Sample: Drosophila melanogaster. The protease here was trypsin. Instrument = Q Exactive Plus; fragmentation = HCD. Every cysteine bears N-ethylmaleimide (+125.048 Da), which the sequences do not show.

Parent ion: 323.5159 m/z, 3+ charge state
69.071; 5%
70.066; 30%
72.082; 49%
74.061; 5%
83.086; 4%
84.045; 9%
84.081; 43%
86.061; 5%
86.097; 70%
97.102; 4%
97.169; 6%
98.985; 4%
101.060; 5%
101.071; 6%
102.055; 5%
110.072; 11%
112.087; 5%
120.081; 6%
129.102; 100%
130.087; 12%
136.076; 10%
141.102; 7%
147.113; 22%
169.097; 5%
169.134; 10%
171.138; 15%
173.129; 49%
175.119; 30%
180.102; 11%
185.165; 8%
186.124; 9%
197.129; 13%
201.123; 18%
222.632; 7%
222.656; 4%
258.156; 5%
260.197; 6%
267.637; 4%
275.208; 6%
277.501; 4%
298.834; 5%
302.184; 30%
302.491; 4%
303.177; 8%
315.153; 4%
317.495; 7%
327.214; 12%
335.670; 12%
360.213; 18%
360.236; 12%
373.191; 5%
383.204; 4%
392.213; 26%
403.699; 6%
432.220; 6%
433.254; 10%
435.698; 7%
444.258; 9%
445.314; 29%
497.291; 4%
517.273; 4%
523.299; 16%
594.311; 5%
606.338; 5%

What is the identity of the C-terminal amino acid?
Arginine, written R.

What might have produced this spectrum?
GKIM(ox)YGKR
Posterior probability: 0.99

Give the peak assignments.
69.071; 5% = unknown
70.066; 30% = unknown
72.082; 49% = unknown
74.061; 5% = unknown
83.086; 4% = unknown
84.045; 9% = unknown
84.081; 43% = K-NH3 immonium
86.061; 5% = unknown
86.097; 70% = L/I immonium
97.102; 4% = unknown
97.169; 6% = unknown
98.985; 4% = unknown
101.060; 5% = unknown
101.071; 6% = unknown
102.055; 5% = unknown
110.072; 11% = unknown
112.087; 5% = R-NH3 immonium
120.081; 6% = unknown
129.102; 100% = unknown
130.087; 12% = unknown
136.076; 10% = Y immonium
141.102; 7% = b3-H2O++
147.113; 22% = unknown
169.097; 5% = b2-NH3
169.134; 10% = unknown
171.138; 15% = unknown
173.129; 49% = unknown
175.119; 30% = y1
180.102; 11% = unknown
185.165; 8% = unknown
186.124; 9% = b2
197.129; 13% = unknown
201.123; 18% = unknown
222.632; 7% = unknown
222.656; 4% = unknown
258.156; 5% = unknown
260.197; 6% = unknown
267.637; 4% = unknown
275.208; 6% = unknown
277.501; 4% = unknown
298.834; 5% = unknown
302.184; 30% = prec-CH4SO+++
302.491; 4% = unknown
303.177; 8% = unknown
315.153; 4% = unknown
317.495; 7% = unknown
327.214; 12% = unknown
335.670; 12% = y5++
360.213; 18% = y6-CH4SO++
360.236; 12% = y3
373.191; 5% = unknown
383.204; 4% = unknown
392.213; 26% = y6++
403.699; 6% = unknown
432.220; 6% = unknown
433.254; 10% = unknown
435.698; 7% = unknown
444.258; 9% = unknown
445.314; 29% = unknown
497.291; 4% = unknown
517.273; 4% = unknown
523.299; 16% = y4
594.311; 5% = unknown
606.338; 5% = y5-CH4SO

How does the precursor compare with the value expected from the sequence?
Compared with the calculated m/z (323.5164), the error amounts to -1.5 ppm.

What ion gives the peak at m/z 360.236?
The peak at m/z 360.236 is the ion y3, which here means the last 3 residues (GKR), charge 1+.

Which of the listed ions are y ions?
y1, y3, y4, y5 and y6.

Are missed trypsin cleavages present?
missed=2; after K2 and K7.